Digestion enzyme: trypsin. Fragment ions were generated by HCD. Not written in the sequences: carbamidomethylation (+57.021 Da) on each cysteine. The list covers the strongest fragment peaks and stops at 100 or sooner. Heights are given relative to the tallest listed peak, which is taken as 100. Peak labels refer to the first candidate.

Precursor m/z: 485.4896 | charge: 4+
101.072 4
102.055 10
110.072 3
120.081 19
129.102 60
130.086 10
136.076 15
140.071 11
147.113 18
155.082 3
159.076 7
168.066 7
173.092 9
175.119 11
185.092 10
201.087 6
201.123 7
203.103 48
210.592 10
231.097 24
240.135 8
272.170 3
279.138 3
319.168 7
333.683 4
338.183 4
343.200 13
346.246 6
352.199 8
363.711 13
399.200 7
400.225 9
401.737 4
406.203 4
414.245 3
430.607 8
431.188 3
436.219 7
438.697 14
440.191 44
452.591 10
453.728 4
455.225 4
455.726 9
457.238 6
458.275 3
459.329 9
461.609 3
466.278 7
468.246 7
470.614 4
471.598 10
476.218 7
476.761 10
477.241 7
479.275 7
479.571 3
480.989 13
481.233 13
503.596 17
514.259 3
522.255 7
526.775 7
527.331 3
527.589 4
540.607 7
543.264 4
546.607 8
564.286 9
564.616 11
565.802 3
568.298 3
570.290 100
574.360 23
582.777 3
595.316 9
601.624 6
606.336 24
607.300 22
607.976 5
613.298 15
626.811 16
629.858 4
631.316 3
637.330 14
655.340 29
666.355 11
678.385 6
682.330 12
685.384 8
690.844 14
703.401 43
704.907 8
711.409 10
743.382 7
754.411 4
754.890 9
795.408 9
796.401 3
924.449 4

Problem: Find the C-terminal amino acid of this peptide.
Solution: Residue: lysine (K).

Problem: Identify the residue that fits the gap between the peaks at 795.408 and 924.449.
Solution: The gap amounts to 129.041; the matching residue is glutamate (E) at residue mass 129.043.

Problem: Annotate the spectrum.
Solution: 147.113 [y1 +K], 466.278 [y3 +YR], 595.316 [y4 +E], 666.355 [y5 +A], 333.683 [y5²⁺], 795.408 [y6 +E], 924.449 [y7 +E], 526.775 [y8²⁺ +K], 626.811 [y10²⁺ +AE], 690.844 [y11²⁺ +Q], 754.890 [y12²⁺ +K], 503.596 [y12³⁺], 546.607 [y13³⁺ +E], 570.290 [y14³⁺ +A], 613.298 [y15³⁺ +E], 231.097 [b2 +TE], 129.102 [y1-H2O], 130.086 [y1-NH3], 453.728 [y7-H2O²⁺], 582.777 [y9-NH3²⁺], 682.330 [y11-NH3²⁺], 203.103 [a2], 480.989 [parent-H2O⁴⁺], 481.233 [parent-NH3⁴⁺], 457.238 [AEKQ internal], 101.072 [Q immonium], 102.055 [E immonium], 136.076 [Y immonium]

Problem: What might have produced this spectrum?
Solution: TEAEKQAEKEEAEYRK - high, 99%
Another precursor seems to contribute: TPKGPSSVEDIKAK, 3+, precursor 486.27. Ions: 346.246 [y3], 459.329 [y4], 574.360 [y5], 655.340 [b7], 703.401 [y6], 754.411 [b8]